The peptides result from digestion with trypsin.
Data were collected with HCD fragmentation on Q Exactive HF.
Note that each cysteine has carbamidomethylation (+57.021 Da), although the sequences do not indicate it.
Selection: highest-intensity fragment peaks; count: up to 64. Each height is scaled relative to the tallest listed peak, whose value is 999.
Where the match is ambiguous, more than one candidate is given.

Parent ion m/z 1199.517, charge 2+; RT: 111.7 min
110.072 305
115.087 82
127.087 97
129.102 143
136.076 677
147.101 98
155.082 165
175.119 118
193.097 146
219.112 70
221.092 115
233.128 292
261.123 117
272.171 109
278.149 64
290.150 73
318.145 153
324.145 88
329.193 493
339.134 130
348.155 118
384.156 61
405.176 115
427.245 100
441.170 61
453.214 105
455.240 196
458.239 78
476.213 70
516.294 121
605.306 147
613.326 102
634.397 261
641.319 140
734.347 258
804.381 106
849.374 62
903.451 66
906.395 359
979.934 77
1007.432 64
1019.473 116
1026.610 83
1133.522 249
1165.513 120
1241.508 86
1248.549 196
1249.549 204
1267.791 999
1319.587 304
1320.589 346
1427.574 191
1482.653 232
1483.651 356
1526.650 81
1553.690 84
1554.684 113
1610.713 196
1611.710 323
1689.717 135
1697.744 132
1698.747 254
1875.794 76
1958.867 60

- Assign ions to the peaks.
  136.076 (imm(Y)) | 175.119 (y1) | 193.097 (a2) | 221.092 (b2) | 272.171 (y2) | 318.145 (YGP internal) | 329.193 (y3) | 348.155 (PYS internal) | 384.156 (b3) | 405.176 (GPYS internal) | 458.239 (y4) | 476.213 (PYSGA internal) | 605.306 (y5) | 734.347 (y6) | 849.374 (y7) | 906.395 (y8) | 1019.473 (y9) | 1133.522 (y10) | 1248.549 (y11) | 1249.549 (y11+i) | 1319.587 (y12) | 1320.589 (y12+i) | 1482.653 (y13) | 1483.651 (y13+i) | 1553.690 (y14) | 1554.684 (y14+i) | 1610.713 (y15) | 1611.710 (y15+i) | 1697.744 (y16) | 1698.747 (y16+i)

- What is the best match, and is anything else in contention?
  GYYGPYSGAYADNLGDEFEGPR
ID confidence: 0.99
Competing matches: none in contention

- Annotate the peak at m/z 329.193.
  m/z 329.193 is due to y3, that is, the last 3 residues (GPR), charge 1+.

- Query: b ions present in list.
  b2 and b3.

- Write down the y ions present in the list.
  y1, y2, y3, y4, y5, y6, y7, y8, y9, y10, y11, y12, y13, y14, y15 and y16.